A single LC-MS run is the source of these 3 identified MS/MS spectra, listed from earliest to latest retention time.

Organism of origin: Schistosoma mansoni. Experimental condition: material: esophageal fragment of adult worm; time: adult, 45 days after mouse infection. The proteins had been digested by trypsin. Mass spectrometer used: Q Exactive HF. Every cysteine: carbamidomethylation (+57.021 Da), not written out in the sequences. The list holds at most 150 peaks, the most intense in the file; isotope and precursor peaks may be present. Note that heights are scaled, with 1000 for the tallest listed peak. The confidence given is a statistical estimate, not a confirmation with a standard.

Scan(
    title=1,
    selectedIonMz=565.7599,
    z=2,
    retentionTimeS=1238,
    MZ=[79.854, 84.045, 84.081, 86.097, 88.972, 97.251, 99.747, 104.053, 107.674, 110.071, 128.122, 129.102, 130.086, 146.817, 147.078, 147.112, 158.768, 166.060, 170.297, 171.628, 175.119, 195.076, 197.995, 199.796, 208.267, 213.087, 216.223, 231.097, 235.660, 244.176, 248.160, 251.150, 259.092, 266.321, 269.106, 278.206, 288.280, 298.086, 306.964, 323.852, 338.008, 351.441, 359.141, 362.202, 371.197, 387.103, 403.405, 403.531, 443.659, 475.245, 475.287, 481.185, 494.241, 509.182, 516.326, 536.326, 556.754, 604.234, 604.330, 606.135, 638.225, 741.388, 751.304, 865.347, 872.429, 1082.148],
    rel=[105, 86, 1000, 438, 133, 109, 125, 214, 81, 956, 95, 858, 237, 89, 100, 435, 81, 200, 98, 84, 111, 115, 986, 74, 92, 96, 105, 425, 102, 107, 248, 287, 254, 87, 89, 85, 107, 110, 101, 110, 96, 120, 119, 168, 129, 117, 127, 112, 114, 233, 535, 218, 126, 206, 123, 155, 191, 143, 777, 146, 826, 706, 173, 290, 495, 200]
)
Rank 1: EEMHELNTK
Conf.: 99%
Explained intensity: 61%
Species: Schistosoma mansoni
Neutral mass: 1129.505 Da
Identified fragments: {"84.045": "imm(E-H2O)", "84.081": "imm(K-NH3)", "86.097": "imm(L/I)", "104.053": "imm(M)", "110.071": "imm(H)", "129.102": "y1-H2O", "130.086": "y1-NH3", "147.112": "y1", "231.097": "a2", "248.160": "y2", "259.092": "b2", "269.106": "internal MH", "362.202": "y3", "371.197": "y6(2+)", "475.287": "y4", "509.182": "b4-H2O", "556.754": "parent-H2O(2+)", "604.330": "y5", "638.225": "b5-H2O", "741.388": "y6", "751.304": "b6-H2O", "865.347": "b7-H2O", "872.429": "y7"}

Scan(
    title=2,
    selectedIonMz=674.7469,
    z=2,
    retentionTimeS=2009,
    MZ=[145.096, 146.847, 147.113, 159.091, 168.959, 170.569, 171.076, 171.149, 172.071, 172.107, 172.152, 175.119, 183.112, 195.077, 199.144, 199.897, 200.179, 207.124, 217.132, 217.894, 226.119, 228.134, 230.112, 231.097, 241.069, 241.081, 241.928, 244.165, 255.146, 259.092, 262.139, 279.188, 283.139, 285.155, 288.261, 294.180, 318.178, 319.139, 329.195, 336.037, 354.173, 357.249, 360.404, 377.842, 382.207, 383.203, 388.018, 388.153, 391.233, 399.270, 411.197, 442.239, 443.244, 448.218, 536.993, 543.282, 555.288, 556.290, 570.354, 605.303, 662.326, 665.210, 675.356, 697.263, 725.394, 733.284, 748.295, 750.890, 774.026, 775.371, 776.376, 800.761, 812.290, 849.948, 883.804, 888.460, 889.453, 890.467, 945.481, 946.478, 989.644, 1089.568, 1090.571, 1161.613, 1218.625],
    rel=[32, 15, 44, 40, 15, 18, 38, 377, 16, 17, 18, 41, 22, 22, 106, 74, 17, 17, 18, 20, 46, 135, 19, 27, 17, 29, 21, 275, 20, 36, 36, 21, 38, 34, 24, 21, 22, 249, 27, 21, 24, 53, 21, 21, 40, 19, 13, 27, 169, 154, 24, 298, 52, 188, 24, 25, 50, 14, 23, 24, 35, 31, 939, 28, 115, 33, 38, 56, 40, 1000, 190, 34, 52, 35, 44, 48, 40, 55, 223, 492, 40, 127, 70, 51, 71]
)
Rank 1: EEFMDGCM[Oxidation]ADK
Conf.: 90%
Explained intensity: 4%
Species: Schistosoma mansoni
Neutral mass: 1347.479 Da
Identified fragments: {"147.113": "y1", "231.097": "a2", "241.081": "b2-H2O", "259.092": "b2", "262.139": "y2", "388.153": "b3-H2O", "697.263": "y6", "748.295": "y7-CH4SO", "812.290": "y7"}

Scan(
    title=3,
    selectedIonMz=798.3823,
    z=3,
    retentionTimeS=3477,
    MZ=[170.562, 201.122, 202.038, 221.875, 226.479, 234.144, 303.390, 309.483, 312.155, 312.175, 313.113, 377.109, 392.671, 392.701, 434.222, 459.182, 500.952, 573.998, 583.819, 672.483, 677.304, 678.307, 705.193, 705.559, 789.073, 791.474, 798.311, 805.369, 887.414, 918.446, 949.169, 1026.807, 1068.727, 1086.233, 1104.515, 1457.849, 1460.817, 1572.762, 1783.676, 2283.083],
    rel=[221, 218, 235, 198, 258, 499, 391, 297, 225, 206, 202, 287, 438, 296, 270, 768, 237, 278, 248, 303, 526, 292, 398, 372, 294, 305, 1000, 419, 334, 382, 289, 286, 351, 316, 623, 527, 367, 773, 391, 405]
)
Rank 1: NSQEVLDTISTTDALQNEAESK
Conf.: 90%
Explained intensity: 29%
Species: Schistosoma mansoni
Neutral mass: 2392.125 Da
Identified fragments: {"234.144": "y2", "313.113": "b3-NH3", "434.222": "y4", "459.182": "b4", "677.304": "y6", "678.307": "y6 iso1", "805.369": "y7", "887.414": "b8", "918.446": "y8", "1104.515": "y10"}